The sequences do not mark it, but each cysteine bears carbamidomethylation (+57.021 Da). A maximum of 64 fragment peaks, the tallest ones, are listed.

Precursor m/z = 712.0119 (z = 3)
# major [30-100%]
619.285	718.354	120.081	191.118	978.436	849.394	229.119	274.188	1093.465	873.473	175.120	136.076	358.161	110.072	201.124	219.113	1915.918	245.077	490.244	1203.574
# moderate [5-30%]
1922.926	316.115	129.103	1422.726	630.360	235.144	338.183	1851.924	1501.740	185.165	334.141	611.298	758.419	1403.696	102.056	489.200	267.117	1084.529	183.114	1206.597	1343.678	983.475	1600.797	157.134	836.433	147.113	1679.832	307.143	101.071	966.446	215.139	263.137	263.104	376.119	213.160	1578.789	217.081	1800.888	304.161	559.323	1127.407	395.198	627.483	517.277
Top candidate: AFDEAVASHSTM[Oxidation]LQLQDVR (firm, 99%)
Modified residues: oxidation on M12 | Formula: C90H144N26O32S | Theoretical neutral mass: 2133.0161 Da | Error: -1.0 ppm | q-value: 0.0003 | Protein: Serine/threonine-protein phosphatase (Tb05.45E22.710, Q57Z11) | Residues: 246-264 | Protein's organism: Trypanosoma brucei | Neutral mass: 2133.014 Da | Order taken from the database: A1-F2, A7-S8, H9-L13, Q16-D17
Matched peaks: 101.07 -> Q immonium | 102.06 -> E immonium | 110.07 -> H immonium | 120.08 -> F immonium | 175.12 -> y1+ | 191.12 -> a2+ | 219.11 -> b2+ | 274.19 -> y2+ | 316.12 -> int(DEA) | 334.14 -> b3+ | 517.28 -> y4+ | 630.36 -> y5+ | 758.42 -> y6+ | 836.43 -> y15++ | 1343.68 -> y11+ | 1501.74 -> y13+ | 1600.80 -> y14+ | 1800.89 -> y16+ | 1851.92 -> y17-CH4SO+ | 1915.92 -> y17+

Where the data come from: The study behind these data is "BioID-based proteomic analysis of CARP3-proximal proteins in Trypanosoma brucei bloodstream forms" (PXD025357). The sample originates from Trypanosoma brucei. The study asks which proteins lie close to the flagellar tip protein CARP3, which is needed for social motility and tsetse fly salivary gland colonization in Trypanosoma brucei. Sample conditions: material: cells; time: bloodstream form. Proteolytic enzyme: trypsin. Spectra were acquired on Q Exactive. The software merged each recognised isotope cluster into one peak at charge 1.